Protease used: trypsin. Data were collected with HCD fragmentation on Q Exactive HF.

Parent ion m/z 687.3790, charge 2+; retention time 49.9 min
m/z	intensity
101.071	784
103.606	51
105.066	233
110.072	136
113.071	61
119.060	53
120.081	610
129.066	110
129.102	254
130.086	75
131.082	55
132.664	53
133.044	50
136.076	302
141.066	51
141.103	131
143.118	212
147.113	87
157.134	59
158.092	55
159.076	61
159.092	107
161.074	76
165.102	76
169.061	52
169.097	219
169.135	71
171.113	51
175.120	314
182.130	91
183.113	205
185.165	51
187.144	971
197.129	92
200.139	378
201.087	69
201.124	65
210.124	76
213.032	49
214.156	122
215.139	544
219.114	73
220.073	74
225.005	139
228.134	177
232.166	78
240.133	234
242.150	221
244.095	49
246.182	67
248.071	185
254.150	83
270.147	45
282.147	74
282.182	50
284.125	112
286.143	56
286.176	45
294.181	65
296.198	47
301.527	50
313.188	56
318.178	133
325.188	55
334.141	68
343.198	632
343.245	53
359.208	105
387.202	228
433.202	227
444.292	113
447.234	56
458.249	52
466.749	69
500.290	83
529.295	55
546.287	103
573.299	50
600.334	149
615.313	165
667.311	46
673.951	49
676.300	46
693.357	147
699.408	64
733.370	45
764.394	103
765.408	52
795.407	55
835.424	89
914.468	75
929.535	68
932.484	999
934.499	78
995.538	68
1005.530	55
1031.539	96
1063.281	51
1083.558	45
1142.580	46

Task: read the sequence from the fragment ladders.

The precursor ion (m/z 687.3790, charge 2+) has a neutral mass of 1372.743 Da.

y ions read from the C-terminal end; the starting point is water plus a proton (19.018):
y1 147.113: +128.095 = K
y3 318.178: +171.065 = a gap (could be G + N, in either order)
y4 433.202: +115.024 = D
y5 546.287: +113.085 = L/I
y6 693.357: +147.070 = F
y7 764.394: +71.037 = A
y8 835.424: +71.030 = A
y9 932.484: +97.060 = P
MH+ exceeds the last y ion by 441.27, corresponding to a gap, not read here

b series (read from the N-terminus; start 1.007, a proton):
b2 215.139: +214.132 = a gap (could be L/I + T, in either order)
b3 343.198: +128.059 = Q

Given the precursor mass, the b ion at 343.198 and the y ion at 932.484 break bonds that are 99.08 apart: V

Reading, N- to C-terminus: [214.132]QVPAAFLD[171.065]K (unresolved stretches are given as masses). Leu and Ile weigh the same, so both are written L.

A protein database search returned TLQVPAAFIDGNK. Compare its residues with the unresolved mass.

214.132 Da is TL, whose residues add up to 214.132.
171.065 Da is GN, whose residues add up to 171.064.
The whole peptide comes to 1372.735 Da, against 1372.743 measured.

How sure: confident, 99%
Interpreted peaks: 101.071 is Q immonium, 120.081 is F immonium, 129.102 is y1-H2O, 130.086 is y1-NH3, 147.113 is y1, 187.144 is a2, 197.129 is b2-H2O, 215.139 is b2, 240.133 is int. PAA, 318.178 is y3, 325.188 is b3-H2O, 343.198 is b3, 387.202 is int. PAAF, 433.202 is y4, 466.749 is y9++, 500.290 is int. PAAFI, 546.287 is y5, 615.313 is int. PAAFID, 693.357 is y6, 764.394 is y7, 835.424 is y8, 914.468 is y9-H2O, 932.484 is y9, 1142.580 is y11-NH3